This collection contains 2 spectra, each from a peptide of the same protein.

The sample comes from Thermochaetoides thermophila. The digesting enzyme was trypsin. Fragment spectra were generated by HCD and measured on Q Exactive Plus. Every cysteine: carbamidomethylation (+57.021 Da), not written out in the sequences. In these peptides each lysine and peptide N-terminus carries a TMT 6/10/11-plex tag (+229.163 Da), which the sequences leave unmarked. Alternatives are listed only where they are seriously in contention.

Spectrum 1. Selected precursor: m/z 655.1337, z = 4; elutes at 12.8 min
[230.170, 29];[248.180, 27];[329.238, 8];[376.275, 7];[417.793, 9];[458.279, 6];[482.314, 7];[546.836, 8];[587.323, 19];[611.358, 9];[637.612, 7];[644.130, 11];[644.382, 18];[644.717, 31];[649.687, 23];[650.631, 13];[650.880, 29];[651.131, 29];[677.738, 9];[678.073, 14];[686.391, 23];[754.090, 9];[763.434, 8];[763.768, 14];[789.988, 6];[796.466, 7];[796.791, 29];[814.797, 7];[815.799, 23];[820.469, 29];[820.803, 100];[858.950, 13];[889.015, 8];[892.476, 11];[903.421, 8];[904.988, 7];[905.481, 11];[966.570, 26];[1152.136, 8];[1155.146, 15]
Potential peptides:
#1 VEEVPQQKEEETKK: 99%
Ion assignments: y1 (376.275), y3 2+ (417.793), y4 2+ (482.314), y5 2+ (546.836), y6 2+ (611.358), y7 2+ (789.988), y10 2+ (966.570), y10 3+ (644.717), y11 3+ (677.738), y13 3+ (763.768), b1 (329.238), b2 (458.279), b3 (587.323), b4 (686.391), b9 2+ (763.434), b11 2+ (892.476), prec-H2O 4+ (650.631), prec-NH3 4+ (650.880), intact tag (230.170), prec-NH3 4+ iso1 (651.131), y11 3+ iso1 (678.073)

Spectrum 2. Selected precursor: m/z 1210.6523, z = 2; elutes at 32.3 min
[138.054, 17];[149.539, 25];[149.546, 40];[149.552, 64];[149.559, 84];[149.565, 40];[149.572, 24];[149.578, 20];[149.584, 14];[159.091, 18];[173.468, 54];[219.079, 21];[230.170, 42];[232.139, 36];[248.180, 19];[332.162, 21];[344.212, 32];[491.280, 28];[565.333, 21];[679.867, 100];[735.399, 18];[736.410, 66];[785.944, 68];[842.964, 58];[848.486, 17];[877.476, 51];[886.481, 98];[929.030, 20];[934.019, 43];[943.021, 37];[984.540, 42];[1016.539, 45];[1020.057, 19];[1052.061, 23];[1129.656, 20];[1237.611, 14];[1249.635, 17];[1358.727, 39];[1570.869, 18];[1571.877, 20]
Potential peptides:
#1 ALKENDNDIVNSIM[Oxidation]ALSV: 99%
Ion assignments: b6 (1129.656), b8 (1358.727), b9 2+ (736.410), b10 (1570.869), b10 2+ (785.944), b11 2+ (842.964), b12 2+ (886.481), b13 2+ (943.021), b14 2+ (1016.539), b15 2+ (1052.061), b12-H2O 2+ (877.476), b13-H2O 2+ (934.019), int(IM[Oxidation]A) (332.162), intact tag (230.170), b10 iso1 (1571.877)

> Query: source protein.
Nascent polypeptide-associated complex subunit alpha (CTHT_0014480, G0S1Q9, Chaetomium thermophilum).

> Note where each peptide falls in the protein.
VEEVPQQKEEETKK (6-19), ALKENDNDIVNSIMALSV (185-202).

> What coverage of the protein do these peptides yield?
The protein has 202 residues and they cover 32 of them (16%).